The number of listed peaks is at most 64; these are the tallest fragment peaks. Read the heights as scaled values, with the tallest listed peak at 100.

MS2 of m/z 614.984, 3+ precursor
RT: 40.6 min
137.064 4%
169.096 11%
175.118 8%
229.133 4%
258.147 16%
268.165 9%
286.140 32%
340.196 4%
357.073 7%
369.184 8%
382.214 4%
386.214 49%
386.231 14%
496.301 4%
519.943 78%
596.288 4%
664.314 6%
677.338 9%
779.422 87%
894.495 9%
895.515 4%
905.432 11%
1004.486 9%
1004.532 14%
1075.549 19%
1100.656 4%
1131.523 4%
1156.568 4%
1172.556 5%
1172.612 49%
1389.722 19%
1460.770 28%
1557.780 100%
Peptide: DGIPAVVERLEYDPNR
Conf.: 90%
PTMs: none
Molecular formula: C80H127N23O27
Monoisotopic mass: 1841.9272 Da
Intensity explained: 58%
Bond coverage: 7 of 15
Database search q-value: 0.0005
Neutral mass: 1841.930 Da
Residues whose order the peaks leave open: D1-I3, E8-E11, Y12-D13, P14-N15
Peak identities: 175.118 -> y1, 386.214 -> y3, 664.314 -> y5, 596.288 -> y9++, 1389.722 -> y11, 1460.770 -> y12, 1557.780 -> y13, 519.943 -> y13+++, 286.140 -> b3, 369.184 -> y3-NH3, 258.147 -> a3, 169.096 -> internal-PA, 268.165 -> internal-GIP

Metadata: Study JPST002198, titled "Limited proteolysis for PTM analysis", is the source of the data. Protease for the digest: trypsin. The spectra were recorded on TripleTOF 5600.